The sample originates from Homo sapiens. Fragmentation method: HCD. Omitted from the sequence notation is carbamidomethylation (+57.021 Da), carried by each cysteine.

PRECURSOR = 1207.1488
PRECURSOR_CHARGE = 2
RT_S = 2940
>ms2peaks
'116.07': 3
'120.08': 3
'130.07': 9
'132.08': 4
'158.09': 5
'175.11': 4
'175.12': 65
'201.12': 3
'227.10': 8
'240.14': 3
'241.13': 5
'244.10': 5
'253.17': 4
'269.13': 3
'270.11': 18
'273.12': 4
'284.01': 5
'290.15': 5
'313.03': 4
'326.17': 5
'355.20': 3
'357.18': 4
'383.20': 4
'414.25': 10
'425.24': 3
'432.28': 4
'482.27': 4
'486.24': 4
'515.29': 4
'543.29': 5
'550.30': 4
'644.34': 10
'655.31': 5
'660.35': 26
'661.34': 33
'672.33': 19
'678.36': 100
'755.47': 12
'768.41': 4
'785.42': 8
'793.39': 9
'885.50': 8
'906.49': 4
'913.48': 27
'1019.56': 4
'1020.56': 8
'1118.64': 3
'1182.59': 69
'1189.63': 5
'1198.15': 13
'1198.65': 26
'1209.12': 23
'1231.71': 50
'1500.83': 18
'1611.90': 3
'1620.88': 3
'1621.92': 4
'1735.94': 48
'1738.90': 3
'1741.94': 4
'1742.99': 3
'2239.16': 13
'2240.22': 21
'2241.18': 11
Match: GSLREEIQPGDIVIIDQFIDR
Est. probability: 0.99
Chemical formula: C106H173N29O35
Cleavages seen: 14 of 20
Protein: S-methyl-5'-thioadenosine phosphorylase (MTAP, Q13126)
Protein positions: 96-116
Order not shown by the fragments: G1-R4, P9-D11, F18-I19
Assignments:
175.12	y1 +R
290.15	y2 +D
550.30	y4 +FI
678.36	y5 +Q
793.39	y6 +D
906.49	y7 +I
1019.56	y8 +I
1118.64	y9 +V
1231.71	y10 +I
1500.83	y13 +PGD
1741.94	y15 +IQ
414.25	b4
543.29	b5 +E
672.33	b6 +E
785.42	b7 +I
913.48	b8 +Q
1182.59	b11 +PGD
1620.88	b15
1735.94	b16 +D
2239.16	b20
158.09	y1-NH3
273.12	y2-NH3
660.35	y5-H2O
661.34	y5-NH3
240.14	b3-H2O
655.31	b6-NH3
768.41	b7-NH3
515.29	a5
644.34	a6
1198.15	precursor-H2O++
1198.65	precursor-NH3++
201.12	int. SL
244.10	int. DQ
270.11	int. PGD
357.18	int. IDQ
120.08	immonium F